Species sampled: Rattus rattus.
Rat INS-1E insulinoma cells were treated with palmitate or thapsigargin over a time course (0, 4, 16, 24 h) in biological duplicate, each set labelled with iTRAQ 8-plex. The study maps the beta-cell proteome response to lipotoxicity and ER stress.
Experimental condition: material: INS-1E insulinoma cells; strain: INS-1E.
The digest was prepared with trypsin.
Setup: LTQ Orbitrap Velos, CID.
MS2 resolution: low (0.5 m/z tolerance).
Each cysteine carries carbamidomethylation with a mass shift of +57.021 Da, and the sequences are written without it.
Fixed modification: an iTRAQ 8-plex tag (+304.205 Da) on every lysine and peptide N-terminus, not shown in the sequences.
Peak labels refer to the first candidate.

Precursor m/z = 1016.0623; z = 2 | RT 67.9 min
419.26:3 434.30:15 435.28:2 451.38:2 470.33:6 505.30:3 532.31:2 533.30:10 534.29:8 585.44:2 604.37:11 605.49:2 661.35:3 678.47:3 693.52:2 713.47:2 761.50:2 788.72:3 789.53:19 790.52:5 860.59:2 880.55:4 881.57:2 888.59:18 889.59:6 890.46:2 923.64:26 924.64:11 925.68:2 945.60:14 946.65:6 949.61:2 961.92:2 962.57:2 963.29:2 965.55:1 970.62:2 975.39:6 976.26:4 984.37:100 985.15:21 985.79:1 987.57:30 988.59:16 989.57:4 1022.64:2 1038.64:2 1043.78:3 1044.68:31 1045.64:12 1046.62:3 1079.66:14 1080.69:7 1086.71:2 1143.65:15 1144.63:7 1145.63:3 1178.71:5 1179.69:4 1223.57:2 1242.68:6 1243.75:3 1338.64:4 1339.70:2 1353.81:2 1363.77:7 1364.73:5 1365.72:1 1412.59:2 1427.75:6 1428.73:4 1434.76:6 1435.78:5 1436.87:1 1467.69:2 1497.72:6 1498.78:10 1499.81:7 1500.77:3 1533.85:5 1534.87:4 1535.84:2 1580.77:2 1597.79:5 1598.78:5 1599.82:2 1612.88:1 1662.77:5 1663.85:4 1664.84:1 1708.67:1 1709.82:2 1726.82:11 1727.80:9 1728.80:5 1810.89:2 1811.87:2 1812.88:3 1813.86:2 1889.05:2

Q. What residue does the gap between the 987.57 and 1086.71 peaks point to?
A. Peak-to-peak difference 99.14; matches valine (V), residue mass 99.07.

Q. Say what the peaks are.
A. {"987.57": "y8", "1086.71": "y9", "1143.65": "y10", "1242.68": "y11", "1427.75": "y13", "1498.78": "y14", "434.30": "b1", "533.30": "b2", "604.37": "b3", "661.35": "b4", "789.53": "b5", "888.59": "b6", "945.60": "b7", "1044.68": "b8", "1497.72": "b12", "970.62": "y8-NH3", "505.30": "a2", "761.50": "a5", "860.59": "a6", "435.28": "b1 M+1", "605.49": "b3 M+1", "790.52": "b5 M+1", "889.59": "b6 M+1", "946.65": "b7 M+1", "988.59": "y8 M+1", "1045.64": "b8 M+1", "1144.63": "y10 M+1", "1243.75": "y11 M+1", "1428.73": "y13 M+1", "1499.81": "y14 M+1"}

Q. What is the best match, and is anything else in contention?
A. EVAGQVGVPLQDLM[Oxidation]VR - 99%